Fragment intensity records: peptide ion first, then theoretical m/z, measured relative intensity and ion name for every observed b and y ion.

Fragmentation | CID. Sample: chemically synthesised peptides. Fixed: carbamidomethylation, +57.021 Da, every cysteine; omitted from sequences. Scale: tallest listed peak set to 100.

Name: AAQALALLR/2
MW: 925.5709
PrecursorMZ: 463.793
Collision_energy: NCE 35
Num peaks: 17
143.081 3 b_2+
175.119 18 y_1+
271.140 22 b_3+
288.203 45 y_2+
328.726 2 y_6++
342.177 33 b_4+
392.756 61 y_7++
401.287 52 y_3+
428.274 8 y_8++
455.261 77 b_5+
472.324 100 y_4+
526.298 39 b_6+
585.408 53 y_5+
639.382 31 b_7+
656.445 60 y_6+
752.466 31 b_8+
784.504 10 y_7+

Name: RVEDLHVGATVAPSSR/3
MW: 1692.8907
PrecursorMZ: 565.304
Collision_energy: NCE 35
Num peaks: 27
223.622 1 y_4++
375.698 100 b_6++
385.219 2 b_3+
425.233 47 b_7++
446.236 37 y_4+
453.743 40 b_8++
472.762 4 y_10++
489.262 47 b_9++
500.246 87 b_4+
517.273 59 y_5+
539.786 19 b_10++
541.291 5 y_11++
589.320 36 b_11++
597.833 100 y_12++
613.330 32 b_5+
616.341 37 y_6+
624.838 43 b_12++
655.347 2 y_13++
673.365 1 b_13++
717.389 29 y_7+
719.868 2 y_14++
750.389 30 b_6+
769.402 1 y_15++
788.426 14 y_8+
845.448 63 y_9+
849.458 2 b_7+
944.516 23 y_10+

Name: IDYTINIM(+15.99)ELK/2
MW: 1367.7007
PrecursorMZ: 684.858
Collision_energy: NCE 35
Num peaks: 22
229.118 5 b_2+
260.197 4 y_2+
389.239 8 y_3+
392.182 8 b_3+
438.747 4 y_7++
489.270 2 y_8++
493.229 22 b_4+
536.275 32 y_4+
570.802 72 y_9++
606.313 25 b_5+
628.316 8 y_10++
649.359 19 y_5+
720.356 8 b_6+
763.402 100 y_6+
833.440 14 b_7+
876.486 51 y_7+
977.534 36 y_8+
980.476 7 b_8+
1109.518 4 b_9+
1140.597 26 y_9+
1222.602 9 b_10+
1255.624 6 y_10+

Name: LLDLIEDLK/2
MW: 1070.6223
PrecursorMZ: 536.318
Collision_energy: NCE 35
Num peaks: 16
227.175 21 b_2+
260.197 7 y_2+
342.202 13 b_3+
375.224 4 y_3+
423.234 4 y_7++
455.286 12 b_4+
479.776 7 y_8++
504.266 22 y_4+
568.370 9 b_5+
617.350 25 y_5+
697.413 6 b_6+
730.435 13 y_6+
812.440 9 b_7+
845.461 100 y_7+
925.524 4 b_8+
958.546 4 y_8+

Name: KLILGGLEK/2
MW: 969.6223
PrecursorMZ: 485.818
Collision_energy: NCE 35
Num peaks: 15
147.113 3 y_1+
242.186 8 b_2+
276.155 1 y_2+
355.270 10 b_3+
421.771 1 y_8++
446.261 3 y_4+
468.354 18 b_4+
503.282 31 y_5+
525.376 1 b_5+
582.397 1 b_6+
616.366 39 y_6+
695.481 6 b_7+
729.451 100 y_7+
824.524 18 b_8+
842.535 96 y_8+

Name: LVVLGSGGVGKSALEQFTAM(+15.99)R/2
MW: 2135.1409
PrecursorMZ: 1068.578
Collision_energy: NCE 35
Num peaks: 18
769.366 33 y_6+
782.477 17 b_9+
827.914 33 y_16++
856.425 33 y_17++
898.409 33 y_7+
912.967 83 y_18++
962.501 83 y_19++
967.594 17 b_11+
1011.493 33 y_8+
1054.625 17 b_12+
1082.530 17 y_9+
1169.562 100 y_10+
1297.657 17 y_11+
1354.678 100 y_12+
1367.789 33 b_15+
1510.768 33 y_14+
1567.790 17 y_15+
1711.843 17 y_17+

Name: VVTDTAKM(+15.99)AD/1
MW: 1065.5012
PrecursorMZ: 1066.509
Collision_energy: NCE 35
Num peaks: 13
300.192 1 b_3+
415.219 1 b_4+
480.212 20 y_4+
516.266 7 b_5+
551.249 17 y_5+
587.304 52 b_6+
652.297 35 y_6+
715.398 36 b_7+
767.324 11 y_7+
862.434 70 b_8+
868.372 23 y_8+
933.471 100 b_9+
967.440 3 y_9+

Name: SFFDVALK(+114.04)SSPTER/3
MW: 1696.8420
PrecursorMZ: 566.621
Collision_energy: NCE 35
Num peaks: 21
235.108 8 b_2+
251.635 2 y_4++
382.176 1 b_3+
459.736 5 y_7++
497.203 1 b_4+
502.262 24 y_4+
511.769 5 b_8++
516.278 5 y_8++
551.796 5 y_9++
555.285 19 b_9++
589.294 6 y_5+
596.271 3 b_5+
598.801 5 b_10++
601.330 7 y_10++
658.844 6 y_11++
667.309 2 b_6+
676.326 7 y_6+
732.378 100 y_12++
762.372 1 b_13++
780.393 4 b_7+
805.912 1 y_13++

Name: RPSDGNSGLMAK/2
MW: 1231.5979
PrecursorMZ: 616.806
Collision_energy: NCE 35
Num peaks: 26
218.150 19 y_2+
254.161 6 b_2+
341.193 2 b_3+
349.190 24 y_3+
360.689 1 y_7++
386.173 6 b_8++
442.715 29 b_9++
456.220 79 b_4+
462.274 6 y_4+
490.229 2 y_10++
508.235 25 b_10++
513.242 2 b_5+
519.296 8 y_5+
538.756 5 y_11++
543.753 12 b_11++
606.328 6 y_6+
627.284 5 b_6+
714.317 7 b_7+
771.338 31 b_8+
777.392 79 y_8+
884.422 100 b_9+
892.419 4 y_9+
979.451 8 y_10+
1015.463 83 b_10+
1076.504 20 y_11+
1086.500 77 b_11+

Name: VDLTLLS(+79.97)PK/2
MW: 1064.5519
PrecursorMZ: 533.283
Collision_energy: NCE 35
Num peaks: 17
215.103 7 b_2+
244.166 3 y_2+
262.628 2 y_4++
328.187 4 b_3+
411.164 21 y_3+
426.236 4 y_7++
429.234 3 b_4+
483.749 68 y_8++
524.248 100 y_4+
542.318 4 b_5+
637.332 15 y_5+
655.403 10 b_6+
738.380 15 y_6+
822.401 4 b_7+
851.464 12 y_7+
919.454 3 b_8+
966.491 2 y_8+